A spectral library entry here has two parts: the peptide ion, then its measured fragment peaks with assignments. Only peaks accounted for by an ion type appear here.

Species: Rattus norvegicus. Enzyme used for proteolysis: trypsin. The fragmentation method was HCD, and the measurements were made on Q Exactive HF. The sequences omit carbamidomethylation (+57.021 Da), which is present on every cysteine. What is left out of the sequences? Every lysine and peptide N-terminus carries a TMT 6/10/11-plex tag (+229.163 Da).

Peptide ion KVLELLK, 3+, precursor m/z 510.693
102.056 = 0.05 [E immonium]
230.170 = 0.55 [intact tag]
294.218 = 0.16 [b1(2+)]
343.752 = 0.27 [b2(2+)]
376.276 = 1.00 [y1]
400.294 = 0.25 [b3(2+)]
464.816 = 0.44 [b4(2+)]
489.360 = 0.59 [y2]
504.691 = 0.05 [p-H2O(3+)]
505.026 = 0.06 [p-H2O(3+) M+1]
521.358 = 0.25 [b5(2+)]
577.899 = 0.14 [b6(2+)]
587.423 = 0.06 [b1]
602.445 = 0.22 [y3]
731.487 = 0.20 [y4]
844.573 = 0.12 [y5]
928.628 = 0.05 [b4]
943.641 = 0.08 [y6]
1041.706 = 0.04 [b5]
P(correct): 99%